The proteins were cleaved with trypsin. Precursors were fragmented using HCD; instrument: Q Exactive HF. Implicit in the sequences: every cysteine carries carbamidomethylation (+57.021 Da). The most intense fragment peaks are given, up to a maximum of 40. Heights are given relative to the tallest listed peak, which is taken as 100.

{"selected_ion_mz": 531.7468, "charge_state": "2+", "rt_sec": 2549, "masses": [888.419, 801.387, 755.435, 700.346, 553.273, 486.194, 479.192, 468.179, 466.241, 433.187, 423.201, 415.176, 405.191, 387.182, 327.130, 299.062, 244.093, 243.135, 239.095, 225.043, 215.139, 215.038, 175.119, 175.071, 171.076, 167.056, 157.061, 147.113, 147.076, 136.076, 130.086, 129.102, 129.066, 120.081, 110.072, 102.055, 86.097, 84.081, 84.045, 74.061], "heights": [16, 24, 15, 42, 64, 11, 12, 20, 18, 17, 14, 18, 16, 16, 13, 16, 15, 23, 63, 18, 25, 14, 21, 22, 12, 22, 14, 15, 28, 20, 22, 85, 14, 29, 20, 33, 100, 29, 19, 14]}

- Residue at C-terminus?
  Arginine, R.

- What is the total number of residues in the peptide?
  10 amino acid residues.

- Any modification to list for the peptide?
  None.

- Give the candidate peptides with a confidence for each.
  * SSSTFSFSGR (firm, 99%)

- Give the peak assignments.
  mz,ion
553.273,y5
700.346,y6
120.081,imm(F)
147.076,a2
801.387,y7
175.071,b2
175.119,y1
466.241,y4
888.419,y8
244.093,b3-H2O
74.061,imm(T)
157.061,b2-H2O

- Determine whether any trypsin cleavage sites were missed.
  No.

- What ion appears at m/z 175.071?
  It is b2 at m/z 175.071: the first 2 residues (SS), charge 1+.

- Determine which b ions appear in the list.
  b2.

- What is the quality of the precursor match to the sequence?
  Theoretical m/z 531.7462; mass error +1.2 ppm.